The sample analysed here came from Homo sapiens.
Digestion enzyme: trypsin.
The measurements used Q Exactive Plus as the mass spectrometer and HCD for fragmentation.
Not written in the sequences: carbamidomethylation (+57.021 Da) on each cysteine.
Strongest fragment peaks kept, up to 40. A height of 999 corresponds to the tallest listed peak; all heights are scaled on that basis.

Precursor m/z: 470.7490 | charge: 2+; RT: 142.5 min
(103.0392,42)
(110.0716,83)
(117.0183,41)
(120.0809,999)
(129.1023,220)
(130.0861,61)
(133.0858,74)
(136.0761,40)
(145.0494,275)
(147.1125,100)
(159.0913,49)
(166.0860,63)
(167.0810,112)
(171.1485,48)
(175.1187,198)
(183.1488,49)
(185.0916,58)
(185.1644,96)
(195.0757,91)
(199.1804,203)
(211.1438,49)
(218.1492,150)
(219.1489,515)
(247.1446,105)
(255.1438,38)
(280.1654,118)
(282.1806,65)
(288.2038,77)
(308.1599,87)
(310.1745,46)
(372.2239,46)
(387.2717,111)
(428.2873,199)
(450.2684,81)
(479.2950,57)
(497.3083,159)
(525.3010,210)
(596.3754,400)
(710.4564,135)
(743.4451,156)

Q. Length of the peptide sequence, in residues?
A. It contains 8 residues.

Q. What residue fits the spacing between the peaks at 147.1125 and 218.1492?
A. Here the gap is 71.0367, a match for alanine (A) with its residue mass of 71.0371.

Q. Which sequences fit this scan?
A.
- VFVS[+79.9663]PLAK, very strong, 99%

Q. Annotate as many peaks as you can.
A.
120.0809	imm(F)
129.1023	y(1)-H2O
130.0861	y(1)-NH3
147.1125	y(1)
183.1488	PL-CO internal
211.1438	PL internal
218.1492	y(2)
219.1489	a(2)
247.1446	b(2)
282.1806	PLA internal
372.2239	y(7)-H3PO4^2+
428.2873	y(4)
497.3083	y(5)-H3PO4
596.3754	y(6)-H3PO4
743.4451	y(7)-H3PO4

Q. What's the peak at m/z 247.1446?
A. The ion b(2) accounts for m/z 247.1446: the first 2 residues (VF), charge 1+.